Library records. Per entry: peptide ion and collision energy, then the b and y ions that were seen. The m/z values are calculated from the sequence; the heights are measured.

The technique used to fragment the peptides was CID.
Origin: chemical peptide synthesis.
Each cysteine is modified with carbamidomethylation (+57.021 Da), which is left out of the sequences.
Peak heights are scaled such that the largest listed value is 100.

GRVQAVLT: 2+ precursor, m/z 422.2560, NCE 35
120.066	2	y1
214.130	2	b2
221.132	1	b4²⁺
233.150	30	y2
306.185	6	b6²⁺
313.198	2	b3
332.218	2	y3
362.727	100	b7²⁺
393.745	6	y7²⁺
403.255	96	y4
441.257	4	b4
512.294	4	b5
531.314	3	y5
611.362	53	b6
630.382	8	y6
724.446	35	b7
786.483	1	y7

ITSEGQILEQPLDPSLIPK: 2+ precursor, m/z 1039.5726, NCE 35
302.171	2	b3
357.250	10	y3
431.214	1	b4
470.334	5	y4
488.235	5	b5
490.295	1	y9²⁺
554.324	9	y10²⁺
557.366	2	y5
616.294	6	b6
654.419	51	y6
675.387	4	y12²⁺
729.378	15	b7
769.445	19	y7
824.469	9	y15²⁺
842.462	18	b8
882.529	12	y8
932.507	15	y17²⁺
971.504	25	b9
979.582	100	y9
1099.563	49	b10
1107.641	23	y10
1196.616	2	b11
1236.683	32	y11
1309.700	11	b12
1349.767	33	y12
1424.727	39	b13
1462.852	11	y13
1521.780	2	b14
1590.910	5	y14
1608.812	2	b15
1647.932	2	y15
1721.896	11	b16
1834.980	31	b17
1864.006	1	y17
1932.032	2	b18

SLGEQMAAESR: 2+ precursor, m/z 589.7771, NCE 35
175.119	2	y1
201.123	16	b2
258.145	7	b3
262.151	30	y2
267.138	1	y5²⁺
332.658	1	y6²⁺
387.187	19	b4
391.194	35	y3
396.687	9	y7²⁺
461.208	3	y8²⁺
462.231	55	y4
489.719	24	y9²⁺
515.246	17	b5
533.268	67	y5
546.261	8	y10²⁺
646.286	21	b6
664.308	59	y6
717.324	19	b7
788.361	12	b8
792.367	57	y7
917.403	15	b9
921.409	9	y8
978.431	100	y9
1004.435	4	b10
1091.515	1	y10

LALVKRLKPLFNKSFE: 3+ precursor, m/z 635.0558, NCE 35
185.128	4	b2
255.632	1	y4²⁺
263.192	2	b5²⁺
295.129	10	y2
298.213	9	b3
341.242	2	b6²⁺
382.161	2	y3
386.187	1	y6²⁺
397.281	4	b4
461.832	100	b8²⁺
491.256	49	y8²⁺
510.256	13	y4
510.358	13	b9²⁺
525.376	11	b5
555.303	6	y9²⁺
566.900	22	b10²⁺
624.299	6	y5
640.434	3	b11²⁺
681.477	6	b6
689.896	8	y11²⁺
697.456	10	b12²⁺
753.943	41	y12²⁺
761.503	59	b13²⁺
771.367	29	y6
794.561	10	b7
803.477	51	y13²⁺
805.019	26	b14²⁺
860.019	68	y14²⁺
878.553	33	b15²⁺
884.451	9	y7
895.538	19	y15²⁺
922.656	51	b8
981.504	56	y8
1019.709	1	b9
1109.599	1	y9
1132.793	1	b10
1222.683	1	y10
1279.861	1	b11
1378.784	1	y11
1393.904	1	b12

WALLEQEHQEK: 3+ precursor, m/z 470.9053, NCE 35
138.581	1	y2²⁺
147.113	1	y1
258.124	10	b2
271.140	3	y4²⁺
276.155	1	y2
335.661	1	y5²⁺
371.208	4	b3
399.691	6	y6²⁺
404.214	2	y3
464.212	3	y7²⁺
484.292	1	b4
504.251	1	b8²⁺
520.754	27	y8²⁺
541.273	3	y4
568.280	5	b9²⁺
577.296	100	y9²⁺
612.815	70	y10²⁺
613.334	70	b5
632.801	4	b10²⁺
670.315	3	y5
741.393	1	b6
798.374	1	y6
870.436	1	b7
927.417	1	y7
1007.495	1	b8
1040.501	1	y8
1135.553	1	b9
1153.585	1	y9